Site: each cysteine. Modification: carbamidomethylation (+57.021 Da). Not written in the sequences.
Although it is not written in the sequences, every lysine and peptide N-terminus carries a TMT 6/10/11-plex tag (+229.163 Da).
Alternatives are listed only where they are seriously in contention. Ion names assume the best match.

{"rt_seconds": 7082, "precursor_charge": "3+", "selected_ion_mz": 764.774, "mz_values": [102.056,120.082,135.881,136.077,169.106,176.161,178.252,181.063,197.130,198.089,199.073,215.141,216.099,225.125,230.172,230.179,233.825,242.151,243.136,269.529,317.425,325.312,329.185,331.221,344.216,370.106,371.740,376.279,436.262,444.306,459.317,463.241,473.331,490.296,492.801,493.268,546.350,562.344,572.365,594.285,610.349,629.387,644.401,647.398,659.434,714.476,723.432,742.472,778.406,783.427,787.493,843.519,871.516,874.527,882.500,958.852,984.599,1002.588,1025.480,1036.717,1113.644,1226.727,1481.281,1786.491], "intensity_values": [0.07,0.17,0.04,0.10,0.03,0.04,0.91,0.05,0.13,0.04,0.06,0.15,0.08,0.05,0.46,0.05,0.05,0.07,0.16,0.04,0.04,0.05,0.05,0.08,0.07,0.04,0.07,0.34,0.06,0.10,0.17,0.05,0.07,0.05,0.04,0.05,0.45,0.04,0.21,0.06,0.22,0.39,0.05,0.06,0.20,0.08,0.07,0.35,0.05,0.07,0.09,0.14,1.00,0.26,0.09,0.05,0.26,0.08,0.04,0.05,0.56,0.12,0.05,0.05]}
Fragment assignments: 376.28 [y1], 610.35 [y3], 723.43 [y4], 331.22 [b1], 444.31 [b2], 572.37 [b3], 629.39 [b4], 742.47 [b5], 871.52 [b6], 984.60 [b7], 1113.64 [b8], 1226.73 [b9], 459.32 [y2-CH4SO], 546.35 [y3-CH4SO], 659.43 [y4-CH4SO], 787.49 [y5-CH4SO], 874.53 [y6-CH4SO], 1002.59 [y7-CH4SO], 714.48 [a5], 843.52 [a6], 198.09 [internal QS-H2O], 215.14 [internal LE-CO], 216.10 [internal QS], 225.13 [internal LE-H2O], 242.15 [internal IQ], 243.14 [internal LE], 329.19 [internal LQS], 102.06 [Imm-E], 230.17 [tag ion]
Proposed peptide: TIQGLEIELQSQLSM[+15.9949]K, low; alternatively TLQGLEIELQSQLSM[+15.9949]K, low
Measured neutral mass: 2291.300 Da

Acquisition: Taxon: Desulfitobacterium hafniense DCB-2. The sample: strain: DCB-2; material: cells; extract: OFF-Gel peptide fraction; fraction: 02. Digestion protease: trypsin. Instrument: Orbitrap Fusion Lumos (fragmentation by HCD).